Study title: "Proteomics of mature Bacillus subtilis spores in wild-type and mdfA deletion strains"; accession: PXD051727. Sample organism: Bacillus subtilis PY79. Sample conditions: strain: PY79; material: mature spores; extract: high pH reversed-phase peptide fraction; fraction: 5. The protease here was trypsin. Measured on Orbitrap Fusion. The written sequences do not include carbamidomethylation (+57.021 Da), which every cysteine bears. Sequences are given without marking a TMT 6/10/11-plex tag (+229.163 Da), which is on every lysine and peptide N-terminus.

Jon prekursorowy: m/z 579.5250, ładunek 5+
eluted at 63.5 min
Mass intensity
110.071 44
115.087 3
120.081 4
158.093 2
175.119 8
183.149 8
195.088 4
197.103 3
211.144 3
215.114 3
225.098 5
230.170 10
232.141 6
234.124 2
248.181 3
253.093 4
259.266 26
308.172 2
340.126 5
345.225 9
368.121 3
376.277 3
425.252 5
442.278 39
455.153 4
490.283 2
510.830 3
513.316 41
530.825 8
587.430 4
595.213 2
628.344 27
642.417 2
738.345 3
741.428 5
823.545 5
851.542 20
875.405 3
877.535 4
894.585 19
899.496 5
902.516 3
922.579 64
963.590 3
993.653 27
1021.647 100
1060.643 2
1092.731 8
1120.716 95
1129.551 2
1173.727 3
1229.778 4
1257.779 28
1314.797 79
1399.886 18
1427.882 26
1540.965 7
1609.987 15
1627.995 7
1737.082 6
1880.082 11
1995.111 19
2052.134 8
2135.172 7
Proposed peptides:
1) KYTAVVHGLISHDDGTIDAPIGR (near certain)
Modified residues: only the fixed ones
Chemical formula: C123[13C]8H211N33[15N]2O38
Monoisotopic mass: 2892.5863 Da
Error: +0.8 ppm
Source protein: Uncharacterized RNA pseudouridine synthase YlyB (ylyB, Q45480)
Residues: 169-191
Measured neutral mass: 2892.589 Da
Residues the ladder does not order: Y2-T3
What each peak is:
imm. H	110.07
y1-NH3	158.09
y1	175.12
internal-PI-CO	183.15
internal-HG	195.09
internal-SH-CO	197.10
internal-PI	211.14
y2-NH3	215.11
internal-SH	225.10
intact tag	230.17
y2	232.14
internal-HD	253.09
internal-HGL	308.17
internal-SHD	340.13
y3	345.23
internal-HDD	368.12
y4-NH3	425.25
y4	442.28
internal-SHDD	455.15
y5	513.32
b1	587.43
y6	628.34
y7	741.43
a3	823.55
b3	851.54
a4	894.59
y9	899.50
b4	922.58
a5	993.65
b5	1021.65
b6	1120.72
y11	1129.55
a7	1229.78
b7	1257.78
b8	1314.80
a9	1399.89
b9	1427.88
b10	1540.97
b11-H2O	1609.99
b11	1628.00
b13	1880.08
b14	1995.11
b15	2052.13
b16-H2O	2135.17